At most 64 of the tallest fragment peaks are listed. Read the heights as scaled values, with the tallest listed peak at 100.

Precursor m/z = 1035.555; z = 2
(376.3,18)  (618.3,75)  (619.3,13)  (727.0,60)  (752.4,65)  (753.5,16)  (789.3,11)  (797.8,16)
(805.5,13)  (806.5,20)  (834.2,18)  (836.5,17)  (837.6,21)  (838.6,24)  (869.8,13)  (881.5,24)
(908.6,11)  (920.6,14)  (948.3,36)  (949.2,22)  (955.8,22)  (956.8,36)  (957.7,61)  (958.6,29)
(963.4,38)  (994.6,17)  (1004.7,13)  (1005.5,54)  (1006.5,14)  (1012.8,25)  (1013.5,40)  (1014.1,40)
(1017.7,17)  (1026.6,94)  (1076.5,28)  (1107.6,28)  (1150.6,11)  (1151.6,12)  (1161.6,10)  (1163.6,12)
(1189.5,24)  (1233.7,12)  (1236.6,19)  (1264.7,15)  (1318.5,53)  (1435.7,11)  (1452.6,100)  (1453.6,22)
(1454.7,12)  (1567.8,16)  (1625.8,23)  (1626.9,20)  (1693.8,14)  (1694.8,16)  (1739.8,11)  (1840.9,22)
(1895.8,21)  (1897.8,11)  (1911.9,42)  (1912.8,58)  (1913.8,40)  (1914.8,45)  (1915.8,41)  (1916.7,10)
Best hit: (+229.16)-SWDSEEILEGYK(+229.16)R
Chance of being right: 0.99
Modifications: a TMT 6/10/11-plex tag on the N-terminus and a TMT 6/10/11-plex tag on K12; Molecular formula: C87[13C]8H146N20[15N]2O29; Share of listed intensity explained: 43%; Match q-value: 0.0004; From protein: Asparagine--tRNA ligase, cytoplasmic (Nars1, Q8BP47); Organism: Mus musculus; Observed mass: 2069.095 Da
Interpreted peaks:
y4 752.4
y5 881.5
y6 994.6
y7 1107.6
y8 1236.6
y10 1452.6
y10^2+ 727.0
y11 1567.8
b3 618.3
b5 834.2
b6 963.4
b7 1076.5
b8 1189.5
b9 1318.5
b12 1895.8
y10-17 1435.7
a8 1161.6
parent-18^2+ 1026.6
b3 isotope 619.3
y4 isotope 753.5
y10 isotope 1453.6

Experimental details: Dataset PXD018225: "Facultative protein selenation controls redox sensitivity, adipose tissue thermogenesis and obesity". The sample was obtained from Mus musculus. The digesting enzyme was trypsin. Setup: LTQ Orbitrap Velos, CID. Low-resolution MS/MS; allow 0.5 m/z on fragment masses.